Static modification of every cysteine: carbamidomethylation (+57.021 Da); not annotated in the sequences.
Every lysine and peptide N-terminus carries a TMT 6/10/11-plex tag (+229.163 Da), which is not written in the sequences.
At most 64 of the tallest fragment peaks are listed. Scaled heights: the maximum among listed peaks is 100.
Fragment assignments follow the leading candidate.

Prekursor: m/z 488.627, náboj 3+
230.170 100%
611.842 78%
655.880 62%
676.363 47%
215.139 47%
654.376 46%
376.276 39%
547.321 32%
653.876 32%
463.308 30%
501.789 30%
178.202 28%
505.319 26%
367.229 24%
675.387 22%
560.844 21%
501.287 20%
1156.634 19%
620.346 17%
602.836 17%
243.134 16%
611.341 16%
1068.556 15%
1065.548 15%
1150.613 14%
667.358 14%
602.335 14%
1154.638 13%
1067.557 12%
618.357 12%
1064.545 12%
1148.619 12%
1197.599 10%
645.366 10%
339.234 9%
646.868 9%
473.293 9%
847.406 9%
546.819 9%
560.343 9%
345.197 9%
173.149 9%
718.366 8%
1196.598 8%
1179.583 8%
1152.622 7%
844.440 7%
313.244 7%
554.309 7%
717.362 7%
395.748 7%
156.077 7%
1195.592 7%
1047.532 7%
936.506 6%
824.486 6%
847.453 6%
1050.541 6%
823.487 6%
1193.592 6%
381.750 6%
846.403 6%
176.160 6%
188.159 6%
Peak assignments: y1 376.28, y2 463.31, y4 675.39, y6^2+ 560.34, b1 345.20, b5^2+ 501.29, intact tag 230.17
What it could be:
- DSKPDSK, probability 0.90
Formula: C55[13C]12H113N12[15N]3O20
Calculated monoisotopic mass: 1462.8600 Da
Explained intensity: 20%
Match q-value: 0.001
Protein: Aftiphilin (Aftph, Q80WT5)
Taxon: Mus musculus
Neutral mass: 1462.859 Da

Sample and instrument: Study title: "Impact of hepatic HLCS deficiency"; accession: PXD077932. Sample from Mus musculus. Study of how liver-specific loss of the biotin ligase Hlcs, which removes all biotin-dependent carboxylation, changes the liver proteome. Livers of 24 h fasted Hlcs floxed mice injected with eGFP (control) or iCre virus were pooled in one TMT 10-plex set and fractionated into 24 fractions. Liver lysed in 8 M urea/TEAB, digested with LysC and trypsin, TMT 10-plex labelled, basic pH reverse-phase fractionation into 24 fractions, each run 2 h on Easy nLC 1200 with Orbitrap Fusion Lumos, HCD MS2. Conditions of this sample: run type: fraction series; material: liver; genotype: Hlcs floxed; time: 24 h fasted; tmt mix: eGFP-injected control and iCre-injected Hlcs liver knockout; fraction: 2. The proteins had been digested by trypsin. MS/MS on Orbitrap Fusion Lumos, fragmentation by HCD.